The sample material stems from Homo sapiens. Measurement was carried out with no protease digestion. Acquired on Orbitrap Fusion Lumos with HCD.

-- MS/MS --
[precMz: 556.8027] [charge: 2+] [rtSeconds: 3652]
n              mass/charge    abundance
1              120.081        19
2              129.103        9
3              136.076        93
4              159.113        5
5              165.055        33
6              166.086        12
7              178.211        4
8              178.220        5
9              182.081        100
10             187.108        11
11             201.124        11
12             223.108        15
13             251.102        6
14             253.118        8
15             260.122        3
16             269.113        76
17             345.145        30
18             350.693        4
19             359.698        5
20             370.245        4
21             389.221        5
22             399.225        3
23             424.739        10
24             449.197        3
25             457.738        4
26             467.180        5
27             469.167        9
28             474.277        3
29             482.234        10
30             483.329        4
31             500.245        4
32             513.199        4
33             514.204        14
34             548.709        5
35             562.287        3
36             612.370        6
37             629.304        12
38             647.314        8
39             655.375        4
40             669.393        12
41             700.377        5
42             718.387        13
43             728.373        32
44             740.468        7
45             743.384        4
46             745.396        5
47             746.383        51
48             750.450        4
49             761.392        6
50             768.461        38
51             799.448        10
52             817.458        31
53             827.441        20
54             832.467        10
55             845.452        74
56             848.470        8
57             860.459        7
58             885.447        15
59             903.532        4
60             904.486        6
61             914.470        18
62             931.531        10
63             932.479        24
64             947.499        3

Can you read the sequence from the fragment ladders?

The 2+ precursor at m/z 556.8027 corresponds to a neutral mass of 1111.591 Da.

The b ions, taken from the N-terminus, build up from a proton (1.007):
b? 370.245: +369.238 = a gap that this step does not resolve
b? 483.329: +113.084 = L/I
b? 612.370: +129.041 = E
b? 669.393: +57.023 = G
b? 768.461: +99.068 = V
b? 931.531: +163.070 = Y
Interval from the last b ion to the full peptide (MH+ less H2O): 163.06 = Y

These steps get as far as <369.238>LEGVYY, leaving the gaps open. I and L are not distinguished.

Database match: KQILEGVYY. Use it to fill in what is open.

Gap 369.238 -> KQI (369.238)
The peptide's calculated mass is 1111.591 Da.

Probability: 99%
Annotated peaks: {"y1": 182.081, "imm(Y)": 136.076, "b7": 768.461, "y2": 345.145, "b6": 669.393, "b8": 931.531, "a7": 740.468, "b5": 612.370, "b7-H2O": 750.450, "a8": 903.532, "b3": 370.245, "b4": 483.329, "int(LEGV)": 399.225}